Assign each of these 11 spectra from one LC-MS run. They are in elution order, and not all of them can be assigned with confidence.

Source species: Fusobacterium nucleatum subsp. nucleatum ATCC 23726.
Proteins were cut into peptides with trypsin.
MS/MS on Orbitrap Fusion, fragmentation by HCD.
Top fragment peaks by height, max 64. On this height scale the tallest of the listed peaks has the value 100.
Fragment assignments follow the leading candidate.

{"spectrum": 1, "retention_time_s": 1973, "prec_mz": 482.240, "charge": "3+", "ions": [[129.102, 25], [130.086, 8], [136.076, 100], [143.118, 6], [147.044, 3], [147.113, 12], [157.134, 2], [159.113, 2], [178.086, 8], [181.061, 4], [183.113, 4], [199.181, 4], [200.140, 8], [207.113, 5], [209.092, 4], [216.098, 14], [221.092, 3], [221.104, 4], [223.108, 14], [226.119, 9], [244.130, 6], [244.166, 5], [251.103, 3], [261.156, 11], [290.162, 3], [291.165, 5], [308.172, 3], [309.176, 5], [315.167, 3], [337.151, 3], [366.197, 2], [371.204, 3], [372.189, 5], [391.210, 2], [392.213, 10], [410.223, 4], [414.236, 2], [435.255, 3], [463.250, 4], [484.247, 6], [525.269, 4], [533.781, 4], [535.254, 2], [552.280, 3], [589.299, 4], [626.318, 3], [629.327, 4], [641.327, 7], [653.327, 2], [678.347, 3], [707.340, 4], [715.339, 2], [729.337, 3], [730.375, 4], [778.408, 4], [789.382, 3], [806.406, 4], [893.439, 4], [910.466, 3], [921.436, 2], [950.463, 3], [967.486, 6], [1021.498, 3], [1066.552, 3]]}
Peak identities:
mz,ion
147.113,y1
261.156,y2
552.280,y4
653.327,y5
910.466,y7
967.486,y8
484.247,y8 2+
1066.552,y9
533.781,y9 2+
641.327,y11 2+
251.103,b2
535.254,b5
893.439,b8
129.102,y1-H2O
130.086,y1-NH3
244.130,y2-NH3
371.204,y3-H2O
372.189,y3-NH3
950.463,y8-NH3
525.269,y9-NH3 2+
589.299,y10-NH3 2+
223.108,a2
200.140,internal GK(me)
216.098,internal SQ
315.167,internal SQV
414.236,internal VGK(me)D
136.076,Y immonium
Peptide candidates:
- YSQVGK(me)DTYQNK: likely
- YSQVGKD(me)TYQNK: unlikely
Source protein: Outer membrane autotransporter barrel domain protein (HMPREF0397_1639, D5REK4); Organism: Fusobacterium nucleatum

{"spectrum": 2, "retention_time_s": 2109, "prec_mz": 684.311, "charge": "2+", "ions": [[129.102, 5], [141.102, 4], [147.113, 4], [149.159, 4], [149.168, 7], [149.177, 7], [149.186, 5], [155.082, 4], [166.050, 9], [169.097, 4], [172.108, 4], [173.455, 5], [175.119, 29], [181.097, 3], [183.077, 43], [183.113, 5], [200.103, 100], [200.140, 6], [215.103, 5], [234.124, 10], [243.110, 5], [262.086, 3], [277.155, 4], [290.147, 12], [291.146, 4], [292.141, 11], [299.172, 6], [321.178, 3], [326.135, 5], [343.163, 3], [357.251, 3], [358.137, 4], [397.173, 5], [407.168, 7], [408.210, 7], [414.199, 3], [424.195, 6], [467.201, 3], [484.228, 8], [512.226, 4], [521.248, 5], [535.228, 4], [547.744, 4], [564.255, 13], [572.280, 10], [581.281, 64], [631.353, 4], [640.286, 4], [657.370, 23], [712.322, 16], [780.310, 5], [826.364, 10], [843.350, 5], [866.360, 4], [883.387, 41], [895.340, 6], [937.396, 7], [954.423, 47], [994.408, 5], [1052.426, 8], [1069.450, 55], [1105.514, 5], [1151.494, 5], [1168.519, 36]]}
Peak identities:
mz,ion
175.119,y1
290.147,y2
484.228,y3
581.281,y4
712.322,y5
826.364,y6
883.387,y7
954.423,y8
1069.450,y9
535.228,y9 2+
1168.519,y10
200.103,b2
299.172,b3
414.199,b4
467.201,y3-NH3
564.255,y4-NH3
866.360,y7-NH3
937.396,y8-NH3
1052.426,y9-NH3
1151.494,y10-NH3
640.286,y11-NH3 2+
183.077,b2-NH3
397.173,b4-NH3
172.108,a2
215.103,internal VD
243.110,internal AGN
292.141,internal PH(cam)
343.163,internal QVD
358.137,internal DAGN
407.168,internal PH(cam)D
Peptide candidates:
- AQVDAGNMPH(cam)DR: likely

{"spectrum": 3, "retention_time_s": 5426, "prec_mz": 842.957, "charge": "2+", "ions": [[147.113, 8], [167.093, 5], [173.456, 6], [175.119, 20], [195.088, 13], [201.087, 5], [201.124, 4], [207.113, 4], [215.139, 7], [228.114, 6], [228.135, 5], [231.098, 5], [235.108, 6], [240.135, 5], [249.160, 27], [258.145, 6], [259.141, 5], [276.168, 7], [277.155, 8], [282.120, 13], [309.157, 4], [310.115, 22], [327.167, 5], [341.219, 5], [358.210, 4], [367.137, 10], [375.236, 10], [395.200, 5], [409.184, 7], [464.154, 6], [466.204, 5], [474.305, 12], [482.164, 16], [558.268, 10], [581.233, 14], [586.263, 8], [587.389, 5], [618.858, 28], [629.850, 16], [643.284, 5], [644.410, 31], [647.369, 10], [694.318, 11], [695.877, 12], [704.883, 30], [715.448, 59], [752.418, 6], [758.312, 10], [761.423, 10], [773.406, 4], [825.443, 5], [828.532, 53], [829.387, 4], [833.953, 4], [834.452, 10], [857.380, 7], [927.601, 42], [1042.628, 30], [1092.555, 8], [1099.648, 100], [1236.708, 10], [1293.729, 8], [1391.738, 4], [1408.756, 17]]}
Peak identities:
mz,ion
175.119,y1
276.168,y2
375.236,y3
474.305,y4
587.389,y5
644.410,y6
715.448,y7
828.532,y8
927.601,y9
1042.628,y10
1099.648,y11
1236.708,y12
618.858,y12 2+
1293.729,y13
647.369,y13 2+
1408.756,y14
704.883,y14 2+
761.423,y15 2+
277.155,b2
586.263,b5
643.284,b6
758.312,b7
857.380,b8
358.210,y3-NH3
695.877,y14-H2O 2+
752.418,y15-H2O 2+
1391.738,b14-H2O
249.160,a2
558.268,a5
829.387,a8
833.953,p-H2O 2+
167.093,internal GH-CO
195.088,internal GH
201.124,internal VT
310.115,internal N(deam)GH
341.219,internal VIAG
367.137,internal N(deam)GHG
409.184,internal HGDV
Peptide candidates:
- YLN(deam)GHGDVIAGLVVTR: confident
PTMs: deamidation on N3; Source protein: L-methionine gamma-lyase (FN1419, Q8RDT4); Organism: Fusobacterium nucleatum

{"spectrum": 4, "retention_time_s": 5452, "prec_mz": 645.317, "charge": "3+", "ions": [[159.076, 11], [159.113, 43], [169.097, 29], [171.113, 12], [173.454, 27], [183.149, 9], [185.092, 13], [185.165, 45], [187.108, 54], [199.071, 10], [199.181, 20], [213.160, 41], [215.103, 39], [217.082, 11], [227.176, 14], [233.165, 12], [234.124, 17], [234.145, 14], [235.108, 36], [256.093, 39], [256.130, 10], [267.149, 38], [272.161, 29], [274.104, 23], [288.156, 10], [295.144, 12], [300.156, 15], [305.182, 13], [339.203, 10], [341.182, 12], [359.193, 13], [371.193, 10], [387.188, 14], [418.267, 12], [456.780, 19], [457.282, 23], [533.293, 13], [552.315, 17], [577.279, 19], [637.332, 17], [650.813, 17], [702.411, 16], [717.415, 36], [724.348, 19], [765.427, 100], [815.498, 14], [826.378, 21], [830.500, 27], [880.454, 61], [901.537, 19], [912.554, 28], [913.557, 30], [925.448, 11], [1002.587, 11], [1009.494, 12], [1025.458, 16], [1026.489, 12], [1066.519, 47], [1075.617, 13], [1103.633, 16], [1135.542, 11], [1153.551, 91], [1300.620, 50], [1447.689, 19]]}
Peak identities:
mz,ion
765.427,y6
880.454,y7
1009.494,y8
1066.519,y9
1153.551,y10
577.279,y10 2+
1300.620,y11
650.813,y11 2+
1447.689,y12
724.348,y12 2+
215.103,b2
1135.542,y10-H2O
187.108,a2
288.156,a3
256.093,internal DTG-H2O
272.161,internal TGL
274.104,internal DTG
387.188,internal DTGL
Peptide candidates:
- VDTGLFFSGEN(deam)GYRIEK with an M+1 precursor: unlikely

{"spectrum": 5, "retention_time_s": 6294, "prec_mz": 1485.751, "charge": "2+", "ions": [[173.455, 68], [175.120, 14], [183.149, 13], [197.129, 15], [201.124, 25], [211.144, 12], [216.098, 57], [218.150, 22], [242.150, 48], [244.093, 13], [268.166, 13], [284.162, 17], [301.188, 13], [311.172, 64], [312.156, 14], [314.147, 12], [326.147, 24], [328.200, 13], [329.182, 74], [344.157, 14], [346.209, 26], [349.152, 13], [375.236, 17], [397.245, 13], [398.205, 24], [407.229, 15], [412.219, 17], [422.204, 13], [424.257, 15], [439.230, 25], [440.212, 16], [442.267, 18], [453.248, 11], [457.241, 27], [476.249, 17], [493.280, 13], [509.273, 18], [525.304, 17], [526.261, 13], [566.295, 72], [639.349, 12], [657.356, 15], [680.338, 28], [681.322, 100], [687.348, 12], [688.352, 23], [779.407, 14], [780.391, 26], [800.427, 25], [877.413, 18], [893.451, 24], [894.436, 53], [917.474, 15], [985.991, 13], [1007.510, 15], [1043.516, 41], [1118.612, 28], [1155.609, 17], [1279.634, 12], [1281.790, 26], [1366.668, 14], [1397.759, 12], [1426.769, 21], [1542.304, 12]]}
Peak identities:
mz,ion
218.150,y2
346.209,y3
509.273,y4
566.295,y5
681.322,y6
780.391,y7
894.436,y8
1007.510,y9
1279.634,y12
1366.668,y13
242.150,b3
329.182,b4
457.241,b5
657.356,b7
201.124,y2-NH3
328.200,y3-H2O
877.413,y8-NH3
311.172,b4-H2O
439.230,b5-H2O
440.212,b5-NH3
639.349,b7-H2O
301.188,a4
216.098,internal SQ
349.152,internal GYQ
442.267,internal ISQI
476.249,internal TFNI
Peptide candidates:
- GAISQISLTAGTFNIESGNTINVN(deam)GYQAK with an M+1 precursor: probable
PTMs: deamidation on N24; Source protein: Outer membrane autotransporter barrel domain protein (HMPREF0397_1639, D5REK4); Organism: Fusobacterium nucleatum

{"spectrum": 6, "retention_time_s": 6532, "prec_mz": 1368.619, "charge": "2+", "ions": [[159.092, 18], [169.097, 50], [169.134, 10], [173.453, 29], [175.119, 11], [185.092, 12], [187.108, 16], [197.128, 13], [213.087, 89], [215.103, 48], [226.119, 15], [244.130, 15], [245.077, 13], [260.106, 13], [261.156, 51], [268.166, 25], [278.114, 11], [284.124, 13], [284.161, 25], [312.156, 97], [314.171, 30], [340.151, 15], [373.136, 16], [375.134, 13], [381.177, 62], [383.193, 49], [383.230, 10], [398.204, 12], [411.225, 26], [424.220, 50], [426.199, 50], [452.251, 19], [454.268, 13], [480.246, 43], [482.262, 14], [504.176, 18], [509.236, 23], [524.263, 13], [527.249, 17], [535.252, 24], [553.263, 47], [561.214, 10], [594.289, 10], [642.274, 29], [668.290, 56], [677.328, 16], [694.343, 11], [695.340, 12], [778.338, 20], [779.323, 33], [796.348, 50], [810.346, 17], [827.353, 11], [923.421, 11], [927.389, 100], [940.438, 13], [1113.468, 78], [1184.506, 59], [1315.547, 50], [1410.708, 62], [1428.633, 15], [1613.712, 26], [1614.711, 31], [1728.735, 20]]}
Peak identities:
mz,ion
261.156,y2
424.220,y3
553.263,y4
668.290,y5
796.348,y6
927.389,y7
1113.468,y8
1184.506,y9
1315.547,y10
1428.633,y11
1613.712,y13
1728.735,y14
215.103,b2
314.171,b3
411.225,b4
482.262,b5
694.343,b7
244.130,y2-NH3
535.252,y4-H2O
778.338,y6-H2O
779.323,y6-NH3
187.108,a2
383.230,a4
454.268,a5
169.097,internal PA
169.134,internal VP-CO
185.092,internal PD-CO
197.128,internal VP
213.087,internal PD
245.077,internal DE
260.106,internal MQ
268.166,internal VPA
278.114,internal YN
284.124,internal APD
312.156,internal DVP
373.136,internal QDE
375.134,internal MQD
381.177,internal PAPD
383.193,internal DVPA
426.199,internal PDVN
480.246,internal PAPDV
504.176,internal MQDE
527.249,internal PDVNT
561.214,internal WMQD
594.289,internal PAPDVN
642.274,internal PDVNTN(deam)
159.092,W immonium
1614.711,y13 isotope
Peptide candidates:
- VDVPAPDVNTN(deam)GQIMAWMQDEYNK: probable
PTMs: deamidation on N11; Source protein: Glutamate dehydrogenase (gluD, D5RE87); Organism: Fusobacterium nucleatum

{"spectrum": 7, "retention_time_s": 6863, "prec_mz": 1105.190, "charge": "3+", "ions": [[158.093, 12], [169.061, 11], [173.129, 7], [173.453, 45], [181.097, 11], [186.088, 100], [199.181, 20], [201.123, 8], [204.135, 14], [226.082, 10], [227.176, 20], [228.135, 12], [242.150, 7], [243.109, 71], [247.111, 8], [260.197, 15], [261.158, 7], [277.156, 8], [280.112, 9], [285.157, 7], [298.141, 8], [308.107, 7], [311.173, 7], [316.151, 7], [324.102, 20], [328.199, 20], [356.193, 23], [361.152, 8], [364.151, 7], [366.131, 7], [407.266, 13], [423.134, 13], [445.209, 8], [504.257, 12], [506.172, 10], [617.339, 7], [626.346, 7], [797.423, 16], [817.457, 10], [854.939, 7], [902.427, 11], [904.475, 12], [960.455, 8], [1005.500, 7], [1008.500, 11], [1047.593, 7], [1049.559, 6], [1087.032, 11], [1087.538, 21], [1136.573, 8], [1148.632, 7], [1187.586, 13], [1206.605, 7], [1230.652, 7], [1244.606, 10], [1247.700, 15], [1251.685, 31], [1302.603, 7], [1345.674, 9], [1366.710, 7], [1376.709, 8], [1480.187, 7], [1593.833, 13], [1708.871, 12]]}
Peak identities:
mz,ion
260.197,y2
407.266,y3
204.135,y3 2+
1047.593,y8
1251.685,y10
626.346,y10 2+
1366.710,y11
1593.833,y13
797.423,y13 2+
1708.871,y14
854.939,y14 2+
904.475,y15 2+
1005.500,y17 2+
1087.032,y18 2+
1136.573,y19 2+
1244.606,y21 2+
186.088,b2
243.109,b3
356.193,b4
617.339,y10-H2O 2+
169.061,b2-NH3
226.082,b3-NH3
158.093,a2
328.199,a4
173.129,internal TV-CO
201.123,internal TV
228.135,internal NL
242.150,internal AGI
261.158,internal FI
277.156,internal IY
280.112,internal C(cam)F-CO
298.141,internal DTV-H2O
308.107,internal C(cam)F
316.151,internal DTV
324.102,internal YC(cam)
364.151,internal FDT
366.131,internal YSD
423.134,internal C(cam)FD
1087.538,y18 2+ isotope
Peptide candidates:
- NAGIYC(cam)FDTVYSDVN(deam)NLDGFRQEVQFIK: confident
PTMs: carbamidomethylation on C6 and deamidation on N15; Source protein: Citrate lyase subunit beta (citE, D5RB16); Organism: Fusobacterium nucleatum

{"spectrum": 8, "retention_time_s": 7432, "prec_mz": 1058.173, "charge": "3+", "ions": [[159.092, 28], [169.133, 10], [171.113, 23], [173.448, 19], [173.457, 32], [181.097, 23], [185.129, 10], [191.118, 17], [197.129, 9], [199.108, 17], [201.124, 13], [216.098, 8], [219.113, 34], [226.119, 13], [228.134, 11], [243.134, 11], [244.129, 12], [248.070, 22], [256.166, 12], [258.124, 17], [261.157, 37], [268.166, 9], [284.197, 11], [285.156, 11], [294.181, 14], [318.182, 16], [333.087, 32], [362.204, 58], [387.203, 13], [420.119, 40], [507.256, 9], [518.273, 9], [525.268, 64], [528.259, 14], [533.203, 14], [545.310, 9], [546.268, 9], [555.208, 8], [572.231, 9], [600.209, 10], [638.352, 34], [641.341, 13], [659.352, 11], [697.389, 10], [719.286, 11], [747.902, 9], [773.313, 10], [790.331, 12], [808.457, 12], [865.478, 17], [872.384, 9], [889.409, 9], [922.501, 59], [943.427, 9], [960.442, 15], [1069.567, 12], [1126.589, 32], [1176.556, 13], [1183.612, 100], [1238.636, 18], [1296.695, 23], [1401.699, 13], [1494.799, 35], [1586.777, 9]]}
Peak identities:
mz,ion
261.157,y2
362.204,y3
525.268,y4
638.352,y5
808.457,y7
865.478,y8
922.501,y9
1069.567,y10
1126.589,y11
1183.612,y12
1296.695,y13
1494.799,y15
747.902,y15 2+
219.113,b2
318.182,b3
790.331,b8
889.409,b9
960.442,b10
244.129,y2-NH3
507.256,y4-H2O
773.313,b8-NH3
872.384,b9-NH3
191.118,a2
171.113,internal AV
181.097,internal PT-H2O
199.108,internal PT
201.124,internal LS
216.098,internal TN
228.134,internal GVA
248.070,internal SC(cam)
258.124,internal AW
284.197,internal GLL
285.156,internal AVN
333.087,internal C(cam)GD
387.203,internal WLS
420.119,internal SC(cam)GD
159.092,W immonium
Peptide candidates:
- FAVNN(deam)GEGVAWLSC(cam)GDPTLGGFGGGLLYTNK: possible
- FAVN(deam)NGEGVAWLSC(cam)GDPTLGGFGGGLLYTNK: unlikely

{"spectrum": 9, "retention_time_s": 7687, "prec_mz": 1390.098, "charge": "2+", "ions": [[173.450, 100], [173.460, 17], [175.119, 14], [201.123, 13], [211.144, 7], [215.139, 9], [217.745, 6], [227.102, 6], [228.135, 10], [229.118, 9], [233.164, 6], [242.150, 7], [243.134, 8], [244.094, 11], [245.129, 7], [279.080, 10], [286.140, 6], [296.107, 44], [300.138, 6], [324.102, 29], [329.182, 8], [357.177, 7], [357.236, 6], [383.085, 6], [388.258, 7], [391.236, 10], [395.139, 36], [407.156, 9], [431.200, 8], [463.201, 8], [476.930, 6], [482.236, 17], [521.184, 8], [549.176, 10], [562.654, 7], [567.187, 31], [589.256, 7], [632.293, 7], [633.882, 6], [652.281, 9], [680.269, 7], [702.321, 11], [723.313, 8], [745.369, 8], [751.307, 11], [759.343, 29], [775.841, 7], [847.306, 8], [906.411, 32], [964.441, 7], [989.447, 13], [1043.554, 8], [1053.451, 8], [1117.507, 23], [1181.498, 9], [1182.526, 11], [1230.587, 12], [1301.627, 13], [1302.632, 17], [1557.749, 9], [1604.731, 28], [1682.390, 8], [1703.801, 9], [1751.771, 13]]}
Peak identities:
mz,ion
175.119,y1
482.236,y4
702.321,y6
759.343,y7
906.411,y8
1053.451,y9
1181.498,y10
324.102,b2
395.139,b3
567.187,b5
680.269,b6
751.307,b7
989.447,y9-CH4SO
1117.507,y10-CH4SO
1230.587,y11-CH4SO
1301.627,y12-CH4SO
1604.731,y15-CH4SO
1703.801,y16-CH4SO
549.176,b5-H2O
296.107,a2
652.281,a6
723.313,a7
244.094,internal AGD
286.140,internal GDI
357.177,internal AGDI
407.156,internal YAGD
431.200,internal DIAM
1302.632,y12-CH4SO isotope
Peptide candidates:
- C(cam)YAGDIAMEVSSEAIQM(ox)FGGYGYSR with an M+1 precursor: confident
PTMs: carbamidomethylation on C1 and oxidation on M17; Source protein: Acyl-CoA dehydrogenase, C-terminal domain protein (acdA, D5REL3); Organism: Fusobacterium nucleatum

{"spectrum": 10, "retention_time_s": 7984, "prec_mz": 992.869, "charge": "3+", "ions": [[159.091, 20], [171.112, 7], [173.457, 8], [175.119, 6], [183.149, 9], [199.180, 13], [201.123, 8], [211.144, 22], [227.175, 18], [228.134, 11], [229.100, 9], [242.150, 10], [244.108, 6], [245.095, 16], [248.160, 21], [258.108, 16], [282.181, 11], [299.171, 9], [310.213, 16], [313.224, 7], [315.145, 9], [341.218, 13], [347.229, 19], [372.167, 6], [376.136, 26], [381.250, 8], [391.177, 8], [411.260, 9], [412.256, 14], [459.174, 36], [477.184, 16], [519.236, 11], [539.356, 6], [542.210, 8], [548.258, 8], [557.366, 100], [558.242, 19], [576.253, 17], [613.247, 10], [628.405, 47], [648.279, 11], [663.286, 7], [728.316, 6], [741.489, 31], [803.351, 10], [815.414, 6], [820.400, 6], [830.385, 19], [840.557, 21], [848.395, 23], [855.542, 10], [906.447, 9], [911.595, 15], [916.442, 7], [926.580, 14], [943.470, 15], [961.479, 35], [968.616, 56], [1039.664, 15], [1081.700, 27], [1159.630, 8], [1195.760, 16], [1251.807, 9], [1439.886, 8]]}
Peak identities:
mz,ion
248.160,y2
347.229,y3
557.366,y5
628.405,y6
741.489,y7
840.557,y8
911.595,y9
968.616,y10
1081.700,y11
1251.807,y13
1439.886,y15
391.177,b3
519.236,b4
648.279,b5
848.395,b7
961.479,b8
539.356,y5-H2O
830.385,b7-H2O
943.470,b8-H2O
820.400,a7
171.112,internal GI
183.149,internal IP-CO
199.180,internal LI-CO
201.123,internal SL
211.144,internal IP
227.175,internal LI
228.134,internal GAV
229.100,internal PM
242.150,internal IGA
244.108,internal GW
258.108,internal QE
282.181,internal IAP
310.213,internal PLV
315.145,internal WQ
341.218,internal GIIG
372.167,internal GWQ
376.136,internal PMM(ox)
381.250,internal VIAP
411.260,internal SLIP
477.184,internal PMM(ox)T
576.253,internal PMM(ox)TV
663.286,internal PMM(ox)TVS
159.091,W immonium
Peptide candidates:
- FGWQESLIPMM(ox)TVSTGIIGAVIAPLVTK with an M+1 precursor: possible
- FGWQESLIPM(ox)MTVSTGIIGAVIAPLVTK with an M+1 precursor: possible
Source protein: LrgB-like protein (lrgB, D5REK9); Organism: Fusobacterium nucleatum

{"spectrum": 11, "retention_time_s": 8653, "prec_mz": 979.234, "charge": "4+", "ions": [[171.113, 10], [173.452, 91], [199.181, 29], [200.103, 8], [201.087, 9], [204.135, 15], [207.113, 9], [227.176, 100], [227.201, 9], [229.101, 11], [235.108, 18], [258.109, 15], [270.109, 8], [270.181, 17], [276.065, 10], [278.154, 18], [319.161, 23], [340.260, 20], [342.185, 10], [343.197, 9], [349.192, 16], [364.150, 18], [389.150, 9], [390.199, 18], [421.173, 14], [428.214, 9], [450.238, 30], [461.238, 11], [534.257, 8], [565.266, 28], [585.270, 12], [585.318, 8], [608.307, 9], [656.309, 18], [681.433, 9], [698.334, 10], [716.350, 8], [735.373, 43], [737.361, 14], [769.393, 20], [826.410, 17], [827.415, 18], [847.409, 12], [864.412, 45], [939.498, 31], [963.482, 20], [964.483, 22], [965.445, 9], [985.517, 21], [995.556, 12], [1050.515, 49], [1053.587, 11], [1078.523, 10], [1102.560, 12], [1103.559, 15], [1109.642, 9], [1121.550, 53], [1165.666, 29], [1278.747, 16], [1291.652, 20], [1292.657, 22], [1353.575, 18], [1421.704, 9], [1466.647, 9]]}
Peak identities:
mz,ion
204.135,y2
319.161,y3
390.199,y4
461.238,y5
608.307,y6
1078.523,y10
1353.575,y12
1466.647,y13
270.181,b3
985.517,b12
Peptide candidates:
- VGIIGAGTMGAGIAQAFAQTEGFTVVLC(cam)DINNEFAAN(deam)GK: probable
PTMs: carbamidomethylation on C28 and deamidation on N37; Source protein: 3-hydroxyacyl-CoA dehydrogenase, NAD binding domain protein (hbd, D5RAC0); Organism: Fusobacterium nucleatum